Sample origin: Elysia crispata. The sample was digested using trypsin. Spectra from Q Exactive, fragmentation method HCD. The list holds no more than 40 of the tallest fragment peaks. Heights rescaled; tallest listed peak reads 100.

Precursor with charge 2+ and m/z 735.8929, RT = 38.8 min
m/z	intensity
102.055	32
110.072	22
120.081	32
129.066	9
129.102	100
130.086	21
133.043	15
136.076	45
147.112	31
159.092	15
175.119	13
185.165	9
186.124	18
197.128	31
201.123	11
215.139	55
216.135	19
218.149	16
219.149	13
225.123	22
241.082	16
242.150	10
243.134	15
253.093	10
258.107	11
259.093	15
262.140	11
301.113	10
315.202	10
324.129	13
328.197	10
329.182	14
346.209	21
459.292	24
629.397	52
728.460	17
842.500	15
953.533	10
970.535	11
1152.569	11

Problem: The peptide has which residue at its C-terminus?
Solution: K, that is, lysine.

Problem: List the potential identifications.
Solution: {"ELEEQNVGLLQAK": "high, 99%"}

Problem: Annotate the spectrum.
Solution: 147.112 (y1) | 218.149 (y2) | 346.209 (y3) | 459.292 (y4) | 629.397 (y6) | 315.202 (y6(2+)) | 728.460 (y7) | 842.500 (y8) | 243.134 (b2) | 129.102 (y1-H2O) | 130.086 (y1-NH3) | 201.123 (y2-NH3) | 328.197 (y3-H2O) | 329.182 (y3-NH3) | 953.533 (y9-NH3) | 225.123 (b2-H2O) | 102.055 (a1) | 215.139 (a2) | 241.082 (internal EE-H2O) | 242.150 (internal LQ) | 258.107 (internal EQ) | 259.093 (internal EE)